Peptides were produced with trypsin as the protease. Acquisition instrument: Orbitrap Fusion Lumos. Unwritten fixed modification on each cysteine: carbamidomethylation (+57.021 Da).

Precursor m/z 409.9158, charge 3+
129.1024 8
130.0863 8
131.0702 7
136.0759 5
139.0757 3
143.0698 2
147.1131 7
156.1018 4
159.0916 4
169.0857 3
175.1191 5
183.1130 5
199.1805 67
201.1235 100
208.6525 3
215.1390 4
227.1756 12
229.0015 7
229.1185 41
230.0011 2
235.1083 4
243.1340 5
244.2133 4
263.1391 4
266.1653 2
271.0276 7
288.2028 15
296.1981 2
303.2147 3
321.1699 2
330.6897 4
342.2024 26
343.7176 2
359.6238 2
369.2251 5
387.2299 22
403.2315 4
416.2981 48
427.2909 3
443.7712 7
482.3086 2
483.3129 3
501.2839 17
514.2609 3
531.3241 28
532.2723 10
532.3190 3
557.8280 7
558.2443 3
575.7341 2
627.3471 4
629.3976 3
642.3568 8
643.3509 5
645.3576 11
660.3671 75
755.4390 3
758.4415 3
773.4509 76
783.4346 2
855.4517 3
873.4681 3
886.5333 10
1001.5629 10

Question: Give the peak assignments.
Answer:
147.1131,y(1) +K
303.2147,y(2) +R
416.2981,y(3) +L
208.6525,y(3)^2
531.3241,y(4) +D
266.1653,y(4)^2
660.3671,y(5) +E
330.6897,y(5)^2
773.4509,y(6) +I
387.2299,y(6)^2
886.5333,y(7) +I
443.7712,y(7)^2
1001.5629,y(8) +D
501.2839,y(8)^2
557.8280,y(9)^2 +L
227.1756,b(2) +LL
342.2024,b(3) +D
129.1024,y(1)-H2O
130.0863,y(1)-NH3
642.3568,y(5)-H2O
755.4390,y(6)-H2O
199.1805,a(2)
201.1235,internal LD-CO
215.1390,internal IE-CO
229.1185,internal LD
243.1340,internal IE
514.2609,internal EDLR

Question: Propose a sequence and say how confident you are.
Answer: LLDIIEDLRK, probability 0.99

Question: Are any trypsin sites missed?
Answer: Number missed: 1, directly after R9.

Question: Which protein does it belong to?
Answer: WD domain containing protein (EHI_107780, B1N4G3), residues 143 to 152.

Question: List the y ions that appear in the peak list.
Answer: y1, y2, y3, y4, y5, y6, y7, y8 and y9.

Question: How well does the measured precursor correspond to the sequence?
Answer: That is an error of +1.7 ppm, since the calculated m/z is 409.9151.